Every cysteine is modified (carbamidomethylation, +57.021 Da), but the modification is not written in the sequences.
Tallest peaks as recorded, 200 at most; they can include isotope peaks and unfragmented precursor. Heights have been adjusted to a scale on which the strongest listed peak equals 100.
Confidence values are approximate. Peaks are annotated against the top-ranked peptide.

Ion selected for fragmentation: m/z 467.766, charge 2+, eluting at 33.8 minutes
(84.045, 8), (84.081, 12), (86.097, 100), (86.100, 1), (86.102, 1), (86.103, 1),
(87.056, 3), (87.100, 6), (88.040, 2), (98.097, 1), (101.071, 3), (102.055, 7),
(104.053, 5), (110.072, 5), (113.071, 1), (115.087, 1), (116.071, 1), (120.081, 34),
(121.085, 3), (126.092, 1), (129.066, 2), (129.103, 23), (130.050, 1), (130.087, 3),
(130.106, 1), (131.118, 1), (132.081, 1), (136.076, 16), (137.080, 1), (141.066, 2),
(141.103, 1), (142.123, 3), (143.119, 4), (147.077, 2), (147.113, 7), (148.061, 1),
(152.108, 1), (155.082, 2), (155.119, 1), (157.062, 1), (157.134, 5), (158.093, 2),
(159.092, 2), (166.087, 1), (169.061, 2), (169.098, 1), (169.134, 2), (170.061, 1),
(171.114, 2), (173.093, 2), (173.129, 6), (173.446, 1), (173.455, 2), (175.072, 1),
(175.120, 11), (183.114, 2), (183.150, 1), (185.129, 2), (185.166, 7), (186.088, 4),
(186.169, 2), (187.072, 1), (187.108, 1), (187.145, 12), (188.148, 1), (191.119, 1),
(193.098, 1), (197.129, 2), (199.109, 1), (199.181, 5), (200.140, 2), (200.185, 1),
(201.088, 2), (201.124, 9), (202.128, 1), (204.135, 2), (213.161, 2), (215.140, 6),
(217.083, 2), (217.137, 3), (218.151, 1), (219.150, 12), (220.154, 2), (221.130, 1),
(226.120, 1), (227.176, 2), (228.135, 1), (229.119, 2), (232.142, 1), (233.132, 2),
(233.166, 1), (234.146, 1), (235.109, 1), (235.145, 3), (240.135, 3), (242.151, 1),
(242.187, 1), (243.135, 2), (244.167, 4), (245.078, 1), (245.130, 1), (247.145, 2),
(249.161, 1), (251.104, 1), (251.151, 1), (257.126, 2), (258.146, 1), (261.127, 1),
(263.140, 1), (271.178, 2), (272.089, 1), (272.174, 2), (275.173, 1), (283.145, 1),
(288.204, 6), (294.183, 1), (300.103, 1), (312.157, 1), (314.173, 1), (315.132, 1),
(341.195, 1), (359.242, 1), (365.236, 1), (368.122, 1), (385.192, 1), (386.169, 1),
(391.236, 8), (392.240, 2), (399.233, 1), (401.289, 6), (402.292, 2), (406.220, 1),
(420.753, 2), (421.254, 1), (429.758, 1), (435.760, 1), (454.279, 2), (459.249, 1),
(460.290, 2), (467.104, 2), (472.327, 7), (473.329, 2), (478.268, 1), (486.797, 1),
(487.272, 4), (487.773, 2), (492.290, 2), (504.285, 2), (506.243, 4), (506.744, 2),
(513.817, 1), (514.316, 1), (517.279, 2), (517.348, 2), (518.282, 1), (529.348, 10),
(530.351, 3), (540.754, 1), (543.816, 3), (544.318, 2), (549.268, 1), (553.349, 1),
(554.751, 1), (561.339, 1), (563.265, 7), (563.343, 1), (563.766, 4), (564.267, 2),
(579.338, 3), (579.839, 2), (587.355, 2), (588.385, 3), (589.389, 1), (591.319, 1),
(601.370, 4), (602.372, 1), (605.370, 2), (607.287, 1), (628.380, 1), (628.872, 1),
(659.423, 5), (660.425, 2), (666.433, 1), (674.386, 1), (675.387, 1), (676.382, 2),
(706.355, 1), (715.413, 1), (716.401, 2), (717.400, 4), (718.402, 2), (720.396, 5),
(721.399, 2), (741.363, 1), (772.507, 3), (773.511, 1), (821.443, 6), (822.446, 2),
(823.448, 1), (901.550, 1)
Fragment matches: 147.113 y1 | 294.183 y2 | 391.236 y3 | 605.370 y5 | 720.396 y6 | 821.443 y7 | 215.140 b2 | 129.103 y1-18 | 130.087 y1-17 | 587.355 y5-18 | 197.129 b2-18 | 312.157 b3-18 | 187.145 a2 | 84.081 imm. K-17 | 86.097 imm. L/I | 88.040 imm. D | 120.081 imm. F | 121.085 imm. F isotope | 130.106 y1-18 isotope | 188.148 a2 isotope | 392.240 y3 isotope | 721.399 y6 isotope | 822.446 y7 isotope | 823.448 y7 2nd isotope
What it could be: {"ITDLTPFK": "90%"}
Chemical formula: C44H71N9O13
Calculated monoisotopic mass: 933.5171 Da
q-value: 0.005
Peptide ends: one end was not made by the enzyme
Order not fixed by the main ion series: L4-T5

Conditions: Sample details: organism: mouse cecal microbiota; treatment: 100% U-13C glucose labelling; medium: deoxygenated M9 medium with 0.3 g/L sodium thioglycolate; setting: anaerobic incubation. Digest: trypsin. Data were collected with HCD fragmentation on Orbitrap Fusion Lumos.